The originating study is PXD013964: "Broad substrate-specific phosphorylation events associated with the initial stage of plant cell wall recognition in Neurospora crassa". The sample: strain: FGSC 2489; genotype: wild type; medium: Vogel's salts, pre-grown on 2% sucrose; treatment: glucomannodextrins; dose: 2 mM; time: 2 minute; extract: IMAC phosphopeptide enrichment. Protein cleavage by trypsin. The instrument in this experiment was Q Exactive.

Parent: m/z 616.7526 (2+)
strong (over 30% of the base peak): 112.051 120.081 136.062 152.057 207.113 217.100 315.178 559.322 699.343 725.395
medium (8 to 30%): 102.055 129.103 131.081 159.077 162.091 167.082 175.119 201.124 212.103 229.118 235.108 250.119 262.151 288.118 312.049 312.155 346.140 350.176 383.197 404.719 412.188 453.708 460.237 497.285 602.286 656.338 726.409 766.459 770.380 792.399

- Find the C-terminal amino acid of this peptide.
  Residue: arginine (R).

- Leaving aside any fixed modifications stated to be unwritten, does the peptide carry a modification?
  Yes, specifically phosphorylation on T3 and phosphorylation on S5.

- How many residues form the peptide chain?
  10 residues.

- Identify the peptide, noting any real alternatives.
  VET[Phospho]PS[Phospho]PSISR (99%)

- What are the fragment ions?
  imm(E) (102.055), y1 (175.119), a2 (201.124), b2 (229.118), y2 (262.151), b3-H3PO4 (312.155), y7 2+ (412.188), y8-H3PO4 2+ (453.708), y5 (559.322), y7-H3PO4 (725.395)